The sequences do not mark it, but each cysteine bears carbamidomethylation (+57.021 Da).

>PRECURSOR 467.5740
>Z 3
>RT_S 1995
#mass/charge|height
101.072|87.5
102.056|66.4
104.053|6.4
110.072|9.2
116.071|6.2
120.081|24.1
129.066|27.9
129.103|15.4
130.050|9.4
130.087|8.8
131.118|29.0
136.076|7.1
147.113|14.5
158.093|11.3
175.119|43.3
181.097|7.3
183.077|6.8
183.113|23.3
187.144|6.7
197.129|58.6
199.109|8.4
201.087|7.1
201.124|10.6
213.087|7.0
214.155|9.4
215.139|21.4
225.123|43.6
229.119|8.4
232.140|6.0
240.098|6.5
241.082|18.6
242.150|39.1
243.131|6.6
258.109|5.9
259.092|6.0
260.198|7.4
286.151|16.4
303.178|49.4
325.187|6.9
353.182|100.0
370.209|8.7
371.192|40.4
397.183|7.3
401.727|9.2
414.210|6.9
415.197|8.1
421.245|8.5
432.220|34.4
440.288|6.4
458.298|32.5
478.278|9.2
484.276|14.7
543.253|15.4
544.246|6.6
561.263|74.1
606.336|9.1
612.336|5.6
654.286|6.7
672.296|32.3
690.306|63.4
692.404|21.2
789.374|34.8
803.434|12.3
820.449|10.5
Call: ELQLQVEEEQR 99%
Precursor mass error: +4.2 ppm | Backbone bonds with an ion: 9 of 10
Peak assignments:
| m/z | ion |
|---|---|
| 101.072 | imm. Q |
| 102.056 | a1 |
| 158.093 | y1-NH3 |
| 175.119 | y1 |
| 201.124 | int VE-CO |
| 214.155 | int LQ-CO |
| 215.139 | a2 |
| 225.123 | b2-H2O |
| 229.119 | int VE |
| 240.098 | int EQ-H2O |
| 241.082 | int EE-H2O |
| 242.150 | int LQ |
| 243.131 | b2 |
| 258.109 | int EQ |
| 259.092 | int EE |
| 286.151 | y2-NH3 |
| 303.178 | y2 |
| 353.182 | b3-H2O |
| 370.209 | int QLQ |
| 371.192 | b3 |
| 414.210 | y3-H2O |
| 415.197 | y3-NH3 |
| 432.220 | y3 |
| 484.276 | b4 |
| 543.253 | y4-H2O |
| 561.263 | y4 |
| 612.336 | b5 |
| 672.296 | y5-H2O |
| 690.306 | y5 |
| 789.374 | y6 |

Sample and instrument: Peptides were generated by digestion with trypsin. Fragmentation | HCD.